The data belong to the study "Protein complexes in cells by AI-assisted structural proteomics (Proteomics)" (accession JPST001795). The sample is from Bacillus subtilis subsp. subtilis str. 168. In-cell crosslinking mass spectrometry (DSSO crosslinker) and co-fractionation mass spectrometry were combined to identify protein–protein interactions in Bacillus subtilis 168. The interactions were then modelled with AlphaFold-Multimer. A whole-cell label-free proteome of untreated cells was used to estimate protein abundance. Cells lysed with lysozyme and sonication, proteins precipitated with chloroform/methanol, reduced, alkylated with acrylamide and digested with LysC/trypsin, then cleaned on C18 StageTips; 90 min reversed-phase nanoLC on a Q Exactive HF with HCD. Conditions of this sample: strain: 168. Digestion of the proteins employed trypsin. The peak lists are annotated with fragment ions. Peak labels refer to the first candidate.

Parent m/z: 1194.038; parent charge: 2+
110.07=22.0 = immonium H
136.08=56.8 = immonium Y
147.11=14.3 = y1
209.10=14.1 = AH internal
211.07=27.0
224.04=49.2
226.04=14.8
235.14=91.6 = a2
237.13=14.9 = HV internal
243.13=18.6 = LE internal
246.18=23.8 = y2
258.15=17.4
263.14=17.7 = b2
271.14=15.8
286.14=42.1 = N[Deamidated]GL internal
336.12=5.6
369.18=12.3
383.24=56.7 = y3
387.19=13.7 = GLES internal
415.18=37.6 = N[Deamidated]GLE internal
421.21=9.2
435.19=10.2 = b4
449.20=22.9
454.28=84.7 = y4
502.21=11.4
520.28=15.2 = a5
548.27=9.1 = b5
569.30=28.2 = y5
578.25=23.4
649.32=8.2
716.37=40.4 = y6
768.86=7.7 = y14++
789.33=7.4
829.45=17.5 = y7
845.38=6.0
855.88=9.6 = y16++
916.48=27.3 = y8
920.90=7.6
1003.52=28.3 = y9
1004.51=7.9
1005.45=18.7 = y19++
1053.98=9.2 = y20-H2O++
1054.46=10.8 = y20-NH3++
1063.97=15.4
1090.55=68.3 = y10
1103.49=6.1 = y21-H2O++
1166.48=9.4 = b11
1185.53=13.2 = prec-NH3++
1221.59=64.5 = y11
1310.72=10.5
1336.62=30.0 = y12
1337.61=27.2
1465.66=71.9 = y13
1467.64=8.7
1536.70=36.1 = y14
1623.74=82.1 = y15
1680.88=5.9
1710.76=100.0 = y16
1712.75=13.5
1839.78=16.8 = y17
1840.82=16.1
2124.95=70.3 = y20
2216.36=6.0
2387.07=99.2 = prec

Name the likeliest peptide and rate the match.
YVN[Deamidated]GLESSAEDMSSSLFDAHVK (secure)